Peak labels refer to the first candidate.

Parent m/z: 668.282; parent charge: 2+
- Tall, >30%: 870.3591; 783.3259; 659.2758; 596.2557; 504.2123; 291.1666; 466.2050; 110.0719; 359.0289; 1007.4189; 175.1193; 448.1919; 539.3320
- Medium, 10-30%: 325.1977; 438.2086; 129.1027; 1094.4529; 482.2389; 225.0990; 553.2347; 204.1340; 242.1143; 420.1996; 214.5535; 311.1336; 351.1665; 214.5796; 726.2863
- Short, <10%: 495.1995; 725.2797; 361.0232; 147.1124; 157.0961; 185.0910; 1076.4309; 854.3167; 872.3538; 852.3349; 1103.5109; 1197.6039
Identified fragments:
175.1193  y1
482.2389  y4
783.3259  y7
870.3591  y8
1007.4189  y9
504.2123  y9++
1094.4529  y10
596.2557  y11++
242.1143  b3
466.2050  b5
553.2347  b6
725.2797  b8
1076.4309  y10-H2O
311.1336  b4-H2O
448.1919  b5-H2O
438.2086  a5
659.2758  prec-H2O++
157.0961  internal-PS-CO
185.0910  internal-PS
225.0990  internal-SH
110.0719  H immonium
Candidate peptides: {"SGPSHSGDESGYR": "very high, 99%"}
Modified residues: none | Monoisotopic mass: 1334.5487 Da | Intensity explained: 69% | Bond coverage: 8 of 12 | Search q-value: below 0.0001 | From protein: Periphilin-1 (Pphln1, Q8K2H1) | Residues: 87-99 | Organism: Mus musculus | Measured neutral mass: 1334.549 Da | Residues whose order the peaks leave open: S1-G2, G7-D8, S10-Y12

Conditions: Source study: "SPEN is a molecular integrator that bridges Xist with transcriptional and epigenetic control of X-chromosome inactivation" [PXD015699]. Sample species: Mus musculus. Sample conditions: material: nuclear extract; extract: GFP-trap immunoprecipitate. Cleavage enzyme: trypsin. Spectra were recorded on Q Exactive HF-X using HCD fragmentation.